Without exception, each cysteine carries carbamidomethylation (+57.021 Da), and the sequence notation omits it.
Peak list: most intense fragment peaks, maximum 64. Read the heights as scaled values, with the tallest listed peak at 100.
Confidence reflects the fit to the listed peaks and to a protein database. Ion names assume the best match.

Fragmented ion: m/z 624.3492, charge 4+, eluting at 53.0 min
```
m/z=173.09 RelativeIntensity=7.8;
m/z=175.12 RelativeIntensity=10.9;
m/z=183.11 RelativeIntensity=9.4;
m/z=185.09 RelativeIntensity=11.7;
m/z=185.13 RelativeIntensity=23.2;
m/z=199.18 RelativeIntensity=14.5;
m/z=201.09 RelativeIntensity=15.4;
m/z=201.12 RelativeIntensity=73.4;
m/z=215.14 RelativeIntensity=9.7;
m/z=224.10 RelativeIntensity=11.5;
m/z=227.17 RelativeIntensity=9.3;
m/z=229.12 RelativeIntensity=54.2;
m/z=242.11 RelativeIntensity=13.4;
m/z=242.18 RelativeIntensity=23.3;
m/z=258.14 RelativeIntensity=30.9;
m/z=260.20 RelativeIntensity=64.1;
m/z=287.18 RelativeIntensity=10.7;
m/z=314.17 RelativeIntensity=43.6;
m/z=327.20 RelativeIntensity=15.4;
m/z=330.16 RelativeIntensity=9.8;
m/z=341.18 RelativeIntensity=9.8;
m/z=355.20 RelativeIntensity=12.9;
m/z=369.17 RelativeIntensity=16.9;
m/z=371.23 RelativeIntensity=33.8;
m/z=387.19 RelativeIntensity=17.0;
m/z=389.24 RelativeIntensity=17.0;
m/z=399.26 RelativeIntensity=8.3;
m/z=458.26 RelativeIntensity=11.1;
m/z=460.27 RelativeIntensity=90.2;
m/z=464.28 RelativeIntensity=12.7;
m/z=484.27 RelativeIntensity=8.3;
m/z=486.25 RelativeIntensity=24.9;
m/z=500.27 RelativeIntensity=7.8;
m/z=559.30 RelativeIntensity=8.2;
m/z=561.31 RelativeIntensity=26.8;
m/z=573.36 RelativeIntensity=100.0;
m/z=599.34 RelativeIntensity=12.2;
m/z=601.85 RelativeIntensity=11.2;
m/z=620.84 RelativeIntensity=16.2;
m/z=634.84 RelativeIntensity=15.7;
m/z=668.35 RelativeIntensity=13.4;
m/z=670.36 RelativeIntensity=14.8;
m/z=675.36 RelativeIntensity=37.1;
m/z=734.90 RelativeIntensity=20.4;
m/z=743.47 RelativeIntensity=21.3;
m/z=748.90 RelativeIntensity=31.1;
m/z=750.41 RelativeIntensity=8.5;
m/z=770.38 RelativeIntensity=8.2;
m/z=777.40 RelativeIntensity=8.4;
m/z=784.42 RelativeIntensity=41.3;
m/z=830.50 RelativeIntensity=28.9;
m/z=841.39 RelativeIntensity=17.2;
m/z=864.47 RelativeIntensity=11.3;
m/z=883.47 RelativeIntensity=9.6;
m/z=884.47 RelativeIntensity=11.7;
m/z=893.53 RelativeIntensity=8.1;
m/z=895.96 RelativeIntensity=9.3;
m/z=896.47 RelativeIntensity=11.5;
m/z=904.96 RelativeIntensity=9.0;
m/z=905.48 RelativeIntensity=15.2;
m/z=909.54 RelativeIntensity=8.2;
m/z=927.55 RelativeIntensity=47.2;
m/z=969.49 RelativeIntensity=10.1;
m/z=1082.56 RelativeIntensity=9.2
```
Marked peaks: 260.20 is y_2 +IK, 389.24 is y_3 +E, 460.27 is y_4 +A, 573.36 is y_5 +I, 287.18 is y_5(2+), 743.47 is y_7 +GI, 830.50 is y_8 +S, 927.55 is y_9 +P, 464.28 is y_9(2+), 884.47 is y_17(2+), 229.12 is b_2 +VE, 330.16 is b_3 +T, 387.19 is b_4 +G, 486.25 is b_5 +V, 599.34 is b_6 +I, 601.85 is b_12(2+), 675.36 is b_13(2+) +M[Oxidation], 748.90 is b_14(2+) +F, 784.42 is b_15(2+) +A, 904.96 is b_18(2+) +PSG, 242.18 is y_2-H2O, 371.23 is y_3-H2O, 909.54 is y_9-H2O, 369.17 is b_4-H2O, 895.96 is b_18-H2O(2+), 201.12 is a_2, 458.26 is a_5, 173.09 is internal AE-CO, 185.09 is internal PS, 185.13 is internal IA, 199.18 is internal II-CO, 201.09 is internal AE, 224.10 is internal PSG-H2O, 227.17 is internal II, 242.11 is internal PSG, 258.14 is internal TGV, 314.17 is internal IAE, 355.20 is internal PSGI, 896.47 is b_18-H2O(2+) M+1
Proposed sequence: VETGVIKPGIHAM[Oxidation]FAPSGIIAEIK
Certainty: 0.99
Other candidates: nothing close
Mods: oxidation on M13
Formula: C114H188N28O32S
Theoretical neutral mass: 2493.3665 Da
Mass error: +0.5 ppm
Matched intensity: 77%
Backbone bonds with an ion: 17 of 23
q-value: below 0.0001
From protein: Elongation factor 1 alpha (Q5EUA2)
Protein positions: 237-260
Neutral mass: 2493.368 Da

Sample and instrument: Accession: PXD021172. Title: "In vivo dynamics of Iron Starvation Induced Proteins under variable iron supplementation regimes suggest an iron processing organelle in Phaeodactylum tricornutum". organism=Phaeodactylum tricornutum. The protease used was trypsin. The mass spectrometer was Q Exactive Plus.